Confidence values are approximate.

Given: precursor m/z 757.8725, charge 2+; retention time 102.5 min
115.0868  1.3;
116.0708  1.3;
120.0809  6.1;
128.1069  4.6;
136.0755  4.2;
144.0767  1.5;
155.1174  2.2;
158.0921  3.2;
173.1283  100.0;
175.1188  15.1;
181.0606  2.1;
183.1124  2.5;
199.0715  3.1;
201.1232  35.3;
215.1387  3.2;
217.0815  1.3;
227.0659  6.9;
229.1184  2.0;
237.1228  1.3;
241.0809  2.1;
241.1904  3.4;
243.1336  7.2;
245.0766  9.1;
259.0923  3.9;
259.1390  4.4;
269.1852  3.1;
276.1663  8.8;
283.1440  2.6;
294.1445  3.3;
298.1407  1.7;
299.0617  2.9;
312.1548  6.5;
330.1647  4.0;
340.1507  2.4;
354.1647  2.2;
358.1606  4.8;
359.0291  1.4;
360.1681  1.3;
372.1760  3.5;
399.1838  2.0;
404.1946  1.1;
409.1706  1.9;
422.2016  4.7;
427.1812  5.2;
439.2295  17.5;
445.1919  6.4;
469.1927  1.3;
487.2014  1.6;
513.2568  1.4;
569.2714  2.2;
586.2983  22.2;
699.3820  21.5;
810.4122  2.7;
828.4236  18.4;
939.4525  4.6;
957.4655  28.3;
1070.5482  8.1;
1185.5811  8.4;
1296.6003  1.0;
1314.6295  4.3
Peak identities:
173.1283,a2
201.1232,b2
957.4655,y7
586.2983,y4
699.3820,y5
828.4236,y6
439.2295,y3
175.1188,y1
245.0766,internal-ED
276.1663,y2
1185.5811,y9
1070.5482,y8
243.1336,internal-LE
227.0659,internal-ED-H2O
312.1548,b3-H2O
445.1919,b4
120.0809,imm(F)
427.1812,b4-H2O
358.1606,internal-LED
422.2016,y3-NH3
939.4525,y7-H2O
259.1390,y2-NH3
1314.6295,y10
136.0755,imm(Y)
330.1647,b3
259.0923,internal-EE
372.1760,internal-IEE
158.0921,y1-NH3
215.1387,internal-LE-CO
810.4122,y6-H2O
183.1124,b2-H2O
340.1507,internal-LED-H2O
354.1647,internal-IEE-H2O
569.2714,y4-NH3
241.0809,internal-EE-H2O
229.1184,internal-DI
487.2014,internal-EDIE
217.0815,internal-ED-CO
1296.6003,y10-H2O
Ranked matches:
* SLEDIEELFYTR (prob. 0.99)
Molecular formula: C68H103N15O24 | Bonds covered: 10 of 11 | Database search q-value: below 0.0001 | Source protein: Shikimate kinase (aroK, A0A0B6AKD1) | Protein positions: 134-145 | Observed mass: 1513.730 Da

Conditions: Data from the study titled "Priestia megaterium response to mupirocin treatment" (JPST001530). The specimen is from Priestia megaterium NBRC 15308 = ATCC 14581. Sample details: strain: NBRC 15308 (ATCC 14581). Digestion of the proteins employed trypsin. Instrument | Q Exactive.